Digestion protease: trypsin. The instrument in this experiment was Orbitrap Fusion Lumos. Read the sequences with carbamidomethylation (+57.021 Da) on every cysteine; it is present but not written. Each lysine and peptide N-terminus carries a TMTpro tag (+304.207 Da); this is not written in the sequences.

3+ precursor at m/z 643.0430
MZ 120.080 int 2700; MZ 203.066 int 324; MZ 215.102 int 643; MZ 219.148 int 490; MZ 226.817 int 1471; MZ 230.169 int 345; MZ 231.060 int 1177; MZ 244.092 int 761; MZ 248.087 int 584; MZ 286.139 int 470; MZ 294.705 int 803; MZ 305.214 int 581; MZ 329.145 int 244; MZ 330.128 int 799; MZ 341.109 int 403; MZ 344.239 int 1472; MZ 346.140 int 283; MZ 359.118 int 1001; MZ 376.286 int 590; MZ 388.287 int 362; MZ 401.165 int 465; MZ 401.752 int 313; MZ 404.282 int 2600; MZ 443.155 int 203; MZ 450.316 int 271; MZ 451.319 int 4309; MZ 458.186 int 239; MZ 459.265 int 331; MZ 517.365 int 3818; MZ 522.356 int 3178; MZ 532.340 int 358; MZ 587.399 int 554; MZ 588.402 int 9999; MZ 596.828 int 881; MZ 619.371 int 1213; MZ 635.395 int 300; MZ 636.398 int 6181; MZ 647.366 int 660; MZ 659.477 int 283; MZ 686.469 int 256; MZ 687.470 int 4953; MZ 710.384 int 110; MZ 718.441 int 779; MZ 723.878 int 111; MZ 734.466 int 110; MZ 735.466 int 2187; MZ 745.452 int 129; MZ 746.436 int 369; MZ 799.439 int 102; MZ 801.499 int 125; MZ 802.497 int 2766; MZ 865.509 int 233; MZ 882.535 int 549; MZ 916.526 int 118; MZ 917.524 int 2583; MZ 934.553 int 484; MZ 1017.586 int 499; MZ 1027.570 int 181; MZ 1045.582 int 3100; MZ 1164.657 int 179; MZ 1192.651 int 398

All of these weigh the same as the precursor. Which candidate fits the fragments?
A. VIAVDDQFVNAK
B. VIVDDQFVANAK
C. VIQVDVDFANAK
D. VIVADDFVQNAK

The answer is A. In terms of matched b and y ions, the counts are 13 for A, 5 for B, 5 for C and 8 for D.

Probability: 99%
Ions assigned: immonium F = 120.08; internal-DD-CO = 203.07; internal-VD = 215.10; internal-DD = 231.06; internal-DQ = 244.09; internal-AVD = 286.14; cleaved tag = 305.21; internal-VDD = 330.13; internal-DDQ = 359.12; a1 = 376.29; internal-AVDD = 401.17; b1 = 404.28; y1 = 451.32; internal-VDDQ = 458.19; b2 = 517.37; y2 = 522.36; b3 = 588.40; y3-NH3 = 619.37; y3 = 636.40; a4 = 659.48; b4 = 687.47; y4-NH3 = 718.44; y4 = 735.47; b5 = 802.50; y5-NH3 = 865.51; y5 = 882.54; b6 = 917.52; a7 = 1017.59; b7-H2O = 1027.57; b7 = 1045.58; a8 = 1164.66; b8 = 1192.65